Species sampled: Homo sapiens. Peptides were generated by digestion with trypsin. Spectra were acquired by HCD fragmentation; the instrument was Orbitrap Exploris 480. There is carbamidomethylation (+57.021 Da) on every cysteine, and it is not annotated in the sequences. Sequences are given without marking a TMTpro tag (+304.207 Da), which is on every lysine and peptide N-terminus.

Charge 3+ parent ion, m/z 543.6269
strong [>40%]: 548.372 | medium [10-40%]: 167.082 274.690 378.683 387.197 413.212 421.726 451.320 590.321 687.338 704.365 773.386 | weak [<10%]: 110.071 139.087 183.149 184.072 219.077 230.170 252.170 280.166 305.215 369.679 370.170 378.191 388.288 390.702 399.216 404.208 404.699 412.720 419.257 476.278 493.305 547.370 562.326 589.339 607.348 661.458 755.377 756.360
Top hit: NGNNS[Phospho]PLPK, near certain
PTMs: phosphorylation on S5
Chemical formula: C55[13C]14H116N15[15N]4O23P
Intensity explained: 62%
Bonds covered: 7 of 8
Protein: Protein FAM117B (FAM117B, Q6P1L5)
Protein's organism: Homo sapiens
Termini: one end was not made by the enzyme
Fragment ions: y2 (548.372); b5-H3PO4 (773.386); y1 (451.320); b4 (704.365); y2^2 (274.690); b3 (590.321); b4-NH3 (687.338); b1 (419.257); intact tag (305.215); b2 (476.278); y3 (661.458); a3 (562.326); y8^3 (404.208)